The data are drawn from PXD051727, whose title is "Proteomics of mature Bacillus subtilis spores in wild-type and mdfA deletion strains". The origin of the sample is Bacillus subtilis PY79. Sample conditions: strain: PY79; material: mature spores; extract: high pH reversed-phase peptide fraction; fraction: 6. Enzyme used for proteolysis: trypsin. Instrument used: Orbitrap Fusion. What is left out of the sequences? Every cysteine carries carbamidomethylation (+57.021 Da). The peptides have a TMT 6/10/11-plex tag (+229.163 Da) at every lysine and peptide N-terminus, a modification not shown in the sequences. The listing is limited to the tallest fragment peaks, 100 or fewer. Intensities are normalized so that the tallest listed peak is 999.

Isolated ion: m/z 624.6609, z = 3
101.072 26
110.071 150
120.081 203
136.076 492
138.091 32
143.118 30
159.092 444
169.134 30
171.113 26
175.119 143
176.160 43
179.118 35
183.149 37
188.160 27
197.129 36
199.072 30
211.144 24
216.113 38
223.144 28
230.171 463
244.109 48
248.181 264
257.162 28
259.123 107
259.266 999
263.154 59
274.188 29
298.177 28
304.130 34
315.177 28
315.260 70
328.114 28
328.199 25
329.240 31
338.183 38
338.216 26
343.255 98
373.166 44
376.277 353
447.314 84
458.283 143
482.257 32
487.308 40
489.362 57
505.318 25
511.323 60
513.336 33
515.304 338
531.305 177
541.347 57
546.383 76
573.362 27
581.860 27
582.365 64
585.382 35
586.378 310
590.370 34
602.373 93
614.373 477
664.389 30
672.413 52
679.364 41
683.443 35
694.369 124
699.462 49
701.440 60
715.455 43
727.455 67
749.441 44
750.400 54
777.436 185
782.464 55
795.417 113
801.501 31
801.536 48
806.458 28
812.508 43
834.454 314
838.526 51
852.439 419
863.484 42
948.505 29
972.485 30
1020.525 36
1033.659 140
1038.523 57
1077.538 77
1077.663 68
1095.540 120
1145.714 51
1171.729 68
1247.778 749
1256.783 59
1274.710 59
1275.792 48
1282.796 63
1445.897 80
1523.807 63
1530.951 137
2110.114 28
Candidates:
1) IDGVYGWGTYWAVR, probability 99%
Mods: only the fixed ones | Formula: C87[13C]4H127N20[15N]O22 | Calculated monoisotopic mass: 1870.9569 Da | Share of listed intensity explained: 44% | Bond coverage: 12 of 13 | Protein: Spore cortex-lytic enzyme (sleB, P50739) | Observed mass: 1870.961 Da
Annotated peaks:
136.076,Imm-Y
614.373,b4
230.171,whole tag
159.092,Imm-W
852.439,y7
515.304,b3
834.454,b6
586.378,a4
777.436,b5
531.305,y4
458.283,b2
175.119,y1
694.369,y5
1095.540,y9
795.417,y6
343.255,b1
315.260,a1
1038.523,y8
749.441,a5
487.308,a3
274.188,y2
806.458,a6
257.162,y2-NH3
328.199,y3-NH3